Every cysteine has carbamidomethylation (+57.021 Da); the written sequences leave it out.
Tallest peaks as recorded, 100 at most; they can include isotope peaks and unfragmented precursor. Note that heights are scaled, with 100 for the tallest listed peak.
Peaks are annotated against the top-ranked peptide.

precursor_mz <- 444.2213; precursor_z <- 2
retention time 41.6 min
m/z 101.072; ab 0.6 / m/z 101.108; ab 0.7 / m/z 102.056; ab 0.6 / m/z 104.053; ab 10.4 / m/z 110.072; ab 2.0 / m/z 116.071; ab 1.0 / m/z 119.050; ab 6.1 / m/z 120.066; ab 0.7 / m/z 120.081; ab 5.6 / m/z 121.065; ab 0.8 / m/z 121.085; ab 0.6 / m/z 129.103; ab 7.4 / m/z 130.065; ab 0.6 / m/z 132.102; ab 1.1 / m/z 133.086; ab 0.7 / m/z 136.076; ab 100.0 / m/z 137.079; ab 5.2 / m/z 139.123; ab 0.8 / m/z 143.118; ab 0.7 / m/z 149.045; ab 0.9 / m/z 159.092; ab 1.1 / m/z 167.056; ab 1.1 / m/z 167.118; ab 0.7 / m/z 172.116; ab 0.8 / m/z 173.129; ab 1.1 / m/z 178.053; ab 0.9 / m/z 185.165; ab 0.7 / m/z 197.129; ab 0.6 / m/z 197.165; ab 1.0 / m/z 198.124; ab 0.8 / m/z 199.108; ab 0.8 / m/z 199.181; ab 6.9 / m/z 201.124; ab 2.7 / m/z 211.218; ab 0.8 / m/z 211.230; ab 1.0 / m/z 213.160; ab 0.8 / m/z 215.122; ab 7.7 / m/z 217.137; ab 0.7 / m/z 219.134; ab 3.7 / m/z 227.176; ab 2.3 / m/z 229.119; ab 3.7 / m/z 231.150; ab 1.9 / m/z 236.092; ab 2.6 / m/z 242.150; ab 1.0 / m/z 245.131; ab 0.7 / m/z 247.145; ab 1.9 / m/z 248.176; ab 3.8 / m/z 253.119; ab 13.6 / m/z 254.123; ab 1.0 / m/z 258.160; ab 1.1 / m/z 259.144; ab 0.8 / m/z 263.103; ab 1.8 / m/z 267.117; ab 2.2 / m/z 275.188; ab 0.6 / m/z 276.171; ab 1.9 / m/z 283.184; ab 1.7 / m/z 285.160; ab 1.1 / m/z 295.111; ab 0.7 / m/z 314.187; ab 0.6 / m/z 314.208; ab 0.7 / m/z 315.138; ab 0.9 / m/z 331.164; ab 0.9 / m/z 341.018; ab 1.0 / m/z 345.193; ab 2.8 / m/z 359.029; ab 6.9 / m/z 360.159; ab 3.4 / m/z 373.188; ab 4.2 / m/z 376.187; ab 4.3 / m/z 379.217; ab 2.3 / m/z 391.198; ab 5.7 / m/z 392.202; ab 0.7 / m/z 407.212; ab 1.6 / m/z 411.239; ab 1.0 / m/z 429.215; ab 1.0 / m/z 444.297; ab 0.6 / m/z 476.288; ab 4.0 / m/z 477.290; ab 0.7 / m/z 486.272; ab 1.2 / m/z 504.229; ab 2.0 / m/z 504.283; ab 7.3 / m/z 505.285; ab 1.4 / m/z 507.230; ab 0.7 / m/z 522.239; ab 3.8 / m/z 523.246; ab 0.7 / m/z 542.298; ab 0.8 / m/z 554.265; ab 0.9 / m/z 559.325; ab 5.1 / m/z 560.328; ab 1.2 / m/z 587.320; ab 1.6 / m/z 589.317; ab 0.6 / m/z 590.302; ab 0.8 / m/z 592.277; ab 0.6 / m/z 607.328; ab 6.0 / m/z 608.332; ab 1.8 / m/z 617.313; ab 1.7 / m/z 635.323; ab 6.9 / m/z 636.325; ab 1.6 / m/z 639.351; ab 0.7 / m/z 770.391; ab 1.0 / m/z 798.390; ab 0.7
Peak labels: 253.119 y2+, 276.171 b2+, 391.198 b3+, 504.283 b4+, 635.323 b5+, 798.390 b6+, 258.160 b2-H2O+, 259.144 b2-NH3+, 373.188 b3-H2O+, 486.272 b4-H2O+, 617.313 b5-H2O+, 101.108 a1+, 248.176 a2+, 476.288 a4+, 607.328 a5+, 770.391 a6+, 201.124 DL-CO internal, 217.137 LM-CO internal, 229.119 DL internal, 245.131 LM internal, 263.103 FD internal, 267.117 MY-CO internal, 295.111 MY internal, 360.159 DLM internal, 376.187 FDL internal, 507.230 FDLM internal, 104.053 imm. M, 120.081 imm. F, 136.076 imm. Y, 121.085 imm. F 13C, 137.079 imm. Y 13C, 254.123 y2+ 13C, 392.202 b3+ 13C, 477.290 a4+ 13C, 505.285 b4+ 13C, 608.332 a5+ 13C, 636.325 b5+ 13C
Peptide: KFDLMYA (prob. 98%)
Formula: C42H62N8O11S; Intensity explained: 66%; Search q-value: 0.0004; Measured neutral mass: 886.428 Da; Order not shown by the fragments: K1-F2

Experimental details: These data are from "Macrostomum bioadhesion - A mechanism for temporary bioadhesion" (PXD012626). Material from Macrostomum lignano was analysed. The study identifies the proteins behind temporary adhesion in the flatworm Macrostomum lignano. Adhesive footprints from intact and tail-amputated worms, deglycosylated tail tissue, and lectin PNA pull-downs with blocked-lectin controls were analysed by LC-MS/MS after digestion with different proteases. Recorded for this sample: strain: DV1; material: tail tissue; extract: deglycosylated. The digesting enzyme was Lys-N. The fragmentation method was HCD, and the measurements were made on Q Exactive.